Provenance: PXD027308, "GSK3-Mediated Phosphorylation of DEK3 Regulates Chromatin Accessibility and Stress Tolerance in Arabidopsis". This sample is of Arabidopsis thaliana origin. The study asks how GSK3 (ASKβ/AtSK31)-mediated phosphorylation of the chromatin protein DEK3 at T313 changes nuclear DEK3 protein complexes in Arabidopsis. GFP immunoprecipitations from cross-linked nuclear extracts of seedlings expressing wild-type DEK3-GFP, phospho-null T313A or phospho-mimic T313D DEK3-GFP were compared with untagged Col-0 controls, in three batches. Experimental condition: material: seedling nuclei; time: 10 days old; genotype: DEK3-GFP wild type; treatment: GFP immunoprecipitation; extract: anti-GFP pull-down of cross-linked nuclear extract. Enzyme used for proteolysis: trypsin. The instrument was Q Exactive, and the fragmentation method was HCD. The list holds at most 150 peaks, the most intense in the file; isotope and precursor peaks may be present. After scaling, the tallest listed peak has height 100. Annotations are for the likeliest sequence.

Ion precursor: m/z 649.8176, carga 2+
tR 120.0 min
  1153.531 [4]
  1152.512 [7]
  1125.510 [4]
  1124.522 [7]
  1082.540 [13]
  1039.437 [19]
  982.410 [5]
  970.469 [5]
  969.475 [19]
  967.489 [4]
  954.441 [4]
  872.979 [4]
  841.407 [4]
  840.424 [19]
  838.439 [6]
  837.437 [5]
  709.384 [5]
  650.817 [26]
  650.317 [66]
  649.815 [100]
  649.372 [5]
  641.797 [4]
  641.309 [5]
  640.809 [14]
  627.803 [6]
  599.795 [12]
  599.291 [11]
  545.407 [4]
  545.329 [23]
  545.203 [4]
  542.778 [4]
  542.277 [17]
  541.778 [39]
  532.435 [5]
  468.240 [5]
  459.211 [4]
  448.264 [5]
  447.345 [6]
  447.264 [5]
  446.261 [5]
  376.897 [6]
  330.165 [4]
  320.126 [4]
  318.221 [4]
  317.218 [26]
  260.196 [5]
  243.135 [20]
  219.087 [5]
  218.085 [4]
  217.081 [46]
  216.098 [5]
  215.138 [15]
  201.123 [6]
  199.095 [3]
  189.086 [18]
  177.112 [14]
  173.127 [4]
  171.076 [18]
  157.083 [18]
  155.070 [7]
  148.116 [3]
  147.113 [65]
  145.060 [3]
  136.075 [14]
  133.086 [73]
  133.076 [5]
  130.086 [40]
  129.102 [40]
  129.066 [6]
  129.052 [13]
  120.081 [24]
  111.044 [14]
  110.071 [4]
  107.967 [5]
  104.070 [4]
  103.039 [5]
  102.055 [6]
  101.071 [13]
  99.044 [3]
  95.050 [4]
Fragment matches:
| m/z | ion |
|---|---|
| 101.07 | immonium Q |
| 102.06 | immonium E |
| 129.10 | y1-H2O |
| 130.09 | y1-NH3 |
| 147.11 | y1 |
| 148.12 | y1 isotope |
| 189.09 | a2 |
| 215.14 | internal LE-CO |
| 217.08 | b2 |
| 218.09 | b2 isotope |
| 243.14 | internal LE |
| 260.20 | y2 |
| 317.22 | y3 |
| 318.22 | y3 isotope |
| 330.17 | b3 |
| 459.21 | b4 |
| 468.24 | y4 |
| 541.78 | y9²⁺ |
| 542.28 | y9²⁺ isotope |
| 542.78 | y9²⁺ 2nd isotope |
| 599.29 | y10²⁺ |
| 599.80 | y10²⁺ isotope |
| 640.81 | precursor-H2O²⁺ |
| 641.31 | precursor-H2O²⁺ isotope |
| 649.82 | precursor²⁺ |
| 650.32 | precursor²⁺ isotope |
| 650.82 | precursor²⁺ 2nd isotope |
| 709.38 | y6 |
| 840.42 | y7 |
| 969.48 | y8 |
| 982.41 | b8 |
| 1039.44 | b9 |
| 1082.54 | y9 |
| 1124.52 | a10 |
| 1152.51 | b10 |
Possible sequences:
- TDLEMQIEGLK plus a sodium ion in place of a proton (+21.982 Da), site not determined | 0.90
Protein match: Keratin, type I cytoskeletal 16 (KRT16, P08779) | Protein positions: 235-245 | Taxon: Homo sapiens | Observed mass: 1297.621 Da